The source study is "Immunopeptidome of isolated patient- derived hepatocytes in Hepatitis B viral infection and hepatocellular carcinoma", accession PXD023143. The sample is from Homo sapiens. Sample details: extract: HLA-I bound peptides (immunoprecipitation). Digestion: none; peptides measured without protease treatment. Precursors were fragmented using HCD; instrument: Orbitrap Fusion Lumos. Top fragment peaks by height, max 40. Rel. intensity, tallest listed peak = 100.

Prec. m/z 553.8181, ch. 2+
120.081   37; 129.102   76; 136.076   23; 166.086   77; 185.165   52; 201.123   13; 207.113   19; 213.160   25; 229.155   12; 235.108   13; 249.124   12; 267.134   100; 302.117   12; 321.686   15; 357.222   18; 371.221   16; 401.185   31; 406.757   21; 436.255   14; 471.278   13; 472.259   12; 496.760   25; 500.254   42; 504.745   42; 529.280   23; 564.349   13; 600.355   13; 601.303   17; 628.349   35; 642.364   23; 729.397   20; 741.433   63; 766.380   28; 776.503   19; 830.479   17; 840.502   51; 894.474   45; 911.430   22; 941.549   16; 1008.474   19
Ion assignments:
* 267.134 = y(2)
* 166.086 = y(1)
* 741.433 = b(7)
* 185.165 = a(2)
* 840.502 = b(8)
* 894.474 = y(8)
* 500.254 = internal PGM(+15.99)VV
* 120.081 = F immonium
* 401.185 = internal PGM(+15.99)V
* 766.380 = y(7)
* 213.160 = b(2)
* 642.364 = b(6)
* 776.503 = b(8)-CH4SO
* 830.479 = y(8)-CH4SO
* 601.303 = internal PGM(+15.99)VVT
* 371.221 = b(7)^2+
* 941.549 = b(9)
* 321.686 = b(6)^2+
* 201.123 = internal VT
* 471.278 = b(9)^2+
* 249.124 = y(2)-H2O
* 302.117 = internal PGM(+15.99)
Sequence: VLKPGM(+15.99)VVTF
Estimated probability: 0.99
Alternative assignments: none close
PTMs: oxidation on M6; Formula: C52H87N11O13S; Monoisotopic mass: 1105.6206 Da; Precursor error: +1.0 ppm; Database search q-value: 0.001; Residues the ladder does not order: V1-L2, P4-M6